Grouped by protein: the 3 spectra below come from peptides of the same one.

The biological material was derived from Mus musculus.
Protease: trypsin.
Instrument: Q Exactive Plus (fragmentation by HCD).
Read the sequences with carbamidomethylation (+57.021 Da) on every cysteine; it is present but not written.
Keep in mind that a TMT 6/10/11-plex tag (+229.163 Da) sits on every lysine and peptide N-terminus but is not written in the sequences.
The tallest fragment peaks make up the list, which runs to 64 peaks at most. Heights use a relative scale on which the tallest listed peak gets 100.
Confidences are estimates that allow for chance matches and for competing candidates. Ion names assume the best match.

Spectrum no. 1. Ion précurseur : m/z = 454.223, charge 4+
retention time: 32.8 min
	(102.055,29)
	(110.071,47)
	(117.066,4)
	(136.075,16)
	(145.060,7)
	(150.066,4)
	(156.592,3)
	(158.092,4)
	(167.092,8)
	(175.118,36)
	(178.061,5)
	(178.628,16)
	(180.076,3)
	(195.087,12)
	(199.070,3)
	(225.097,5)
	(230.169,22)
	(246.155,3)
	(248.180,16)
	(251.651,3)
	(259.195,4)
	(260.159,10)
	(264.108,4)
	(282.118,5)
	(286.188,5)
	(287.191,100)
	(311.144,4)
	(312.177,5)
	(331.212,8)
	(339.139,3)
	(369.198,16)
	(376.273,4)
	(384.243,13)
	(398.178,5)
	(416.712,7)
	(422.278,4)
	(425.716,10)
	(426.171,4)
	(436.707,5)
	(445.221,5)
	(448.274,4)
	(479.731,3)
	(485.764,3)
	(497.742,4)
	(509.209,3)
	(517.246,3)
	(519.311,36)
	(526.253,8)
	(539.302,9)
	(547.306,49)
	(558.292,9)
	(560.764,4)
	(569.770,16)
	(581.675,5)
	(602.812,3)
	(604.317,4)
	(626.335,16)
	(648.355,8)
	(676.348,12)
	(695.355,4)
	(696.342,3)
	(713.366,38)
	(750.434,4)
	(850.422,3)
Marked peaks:
b(1)	287.191
b(3)	547.306
immonium H	110.071
y(7)	713.366
a(3)	519.311
y(1)	175.118
immonium E	102.055
tag ion	230.169
y(6)	626.335
y(3)	369.198
immonium Y	136.075
y(12)²⁺	569.770
b(2)	384.243
b(4)	676.348
internal GH	195.087
y(8)²⁺	425.716
y(5)	539.302
y(11)²⁺	526.253
internal GH-CO	167.092
a(4)	648.355
y(8)-H2O²⁺	416.712
internal SG	145.060
y(2)	312.177
internal HS	225.097
internal SGH	282.118
y(9)-H2O²⁺	445.221
a(1)	259.195
y(1)-NH3	158.092
y(12)-H2O²⁺	560.764
internal SGH-H2O	264.108
y(10)²⁺	497.742
y(7)-H2O	695.355
internal SG-CO	117.066
internal GSGH	339.139
y(7)-NH3	696.342
y(11)-H2O²⁺	517.246
y(2)²⁺	156.592
y(8)	850.422
Plausible peptides: {"GPYESGSGHSSGLGHR": "high, 99%"}

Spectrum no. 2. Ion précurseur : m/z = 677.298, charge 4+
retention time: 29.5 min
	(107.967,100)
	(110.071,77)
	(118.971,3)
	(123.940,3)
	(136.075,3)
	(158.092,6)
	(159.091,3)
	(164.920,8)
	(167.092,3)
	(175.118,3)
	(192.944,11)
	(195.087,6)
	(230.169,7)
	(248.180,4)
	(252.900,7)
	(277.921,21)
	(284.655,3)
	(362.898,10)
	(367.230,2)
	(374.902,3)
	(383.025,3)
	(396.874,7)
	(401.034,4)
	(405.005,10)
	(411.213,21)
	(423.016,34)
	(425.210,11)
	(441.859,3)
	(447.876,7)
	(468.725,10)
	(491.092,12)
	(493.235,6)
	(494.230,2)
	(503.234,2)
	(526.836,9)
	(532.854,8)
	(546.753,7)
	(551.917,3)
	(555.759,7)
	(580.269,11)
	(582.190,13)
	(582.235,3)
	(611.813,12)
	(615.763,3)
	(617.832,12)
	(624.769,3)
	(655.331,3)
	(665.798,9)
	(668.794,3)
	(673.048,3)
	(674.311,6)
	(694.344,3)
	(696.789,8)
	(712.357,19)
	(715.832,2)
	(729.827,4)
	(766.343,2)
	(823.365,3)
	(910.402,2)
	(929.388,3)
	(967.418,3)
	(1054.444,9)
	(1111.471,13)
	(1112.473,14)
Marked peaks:
immonium H	110.071
b(6)	712.357
y(12) isotope	1112.473
y(12)	1111.471
b(7)²⁺	425.210
y(6)	580.269
b(8)²⁺	468.725
y(11)	1054.444
b(12)²⁺	665.798
tag ion	230.169
b(10)²⁺	555.759
b(10)-H2O²⁺	546.753
y(1)-NH3	158.092
y(5)	493.235
b(13)²⁺	729.827
precursor-NH3⁴⁺	673.048
y(13)²⁺	624.769
immonium Y	136.075
y(8)	823.365
y(10)	967.418
b(5)	655.331
immonium W	159.091
y(13)-H2O²⁺	615.763
y(19)²⁺	929.388
y(1)	175.118
b(4)²⁺	284.655
b(6)-H2O	694.344
b(9)-H2O²⁺	503.234
y(9)	910.402
b(1)	367.230
y(7)	766.343
Plausible peptides: {"HGSGSGHSSSYGQHGSGSGWSSSSGR": "high, 99%"}

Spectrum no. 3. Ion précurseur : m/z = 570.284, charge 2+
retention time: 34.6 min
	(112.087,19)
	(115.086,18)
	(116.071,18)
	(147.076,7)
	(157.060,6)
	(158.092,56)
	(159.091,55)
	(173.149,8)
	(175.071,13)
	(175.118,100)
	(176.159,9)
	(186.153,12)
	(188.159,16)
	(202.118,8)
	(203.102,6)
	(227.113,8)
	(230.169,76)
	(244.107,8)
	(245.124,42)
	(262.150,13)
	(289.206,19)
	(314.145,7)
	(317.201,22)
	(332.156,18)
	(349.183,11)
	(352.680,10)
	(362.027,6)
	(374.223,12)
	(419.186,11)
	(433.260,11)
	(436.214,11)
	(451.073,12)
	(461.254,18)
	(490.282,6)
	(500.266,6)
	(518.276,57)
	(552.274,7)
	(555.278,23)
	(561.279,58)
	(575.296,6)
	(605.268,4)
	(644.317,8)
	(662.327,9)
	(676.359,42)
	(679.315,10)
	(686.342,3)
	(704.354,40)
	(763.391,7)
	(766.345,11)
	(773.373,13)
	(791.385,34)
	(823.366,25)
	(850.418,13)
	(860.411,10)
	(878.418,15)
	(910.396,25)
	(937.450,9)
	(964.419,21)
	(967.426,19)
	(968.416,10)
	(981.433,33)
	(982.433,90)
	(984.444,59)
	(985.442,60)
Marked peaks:
y(1)	175.118
tag ion	230.169
precursor-H2O²⁺	561.279
b(4)	518.276
y(1)-NH3	158.092
immonium W	159.091
a(5)	676.359
y(2)-NH3	245.124
b(5)	704.354
b(6)	791.385
y(8)	823.366
b(1)	317.201
a(1)	289.206
immonium R-NH3	112.087
y(3)-NH3	332.156
b(3)	461.254
b(7)	878.418
b(6)-H2O	773.373
y(2)	262.150
internal SS	175.071
a(7)	850.418
b(2)	374.223
y(3)	349.183
y(4)	436.214
y(7)	766.345
y(4)-NH3	419.186
a(3)	433.260
y(6)	679.315
b(7)-H2O	860.411
internal GW	244.107
a(6)	763.391
internal SS-CO	147.076
a(4)	490.282
internal SS-H2O	157.060
b(4)-H2O	500.266
y(5)-NH3	605.268
b(5)-H2O	686.342
Plausible peptides: {"SGSGWSSSR": "high, 99%"}

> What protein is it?
Hornerin (HRNR, Q86YZ3, Homo sapiens).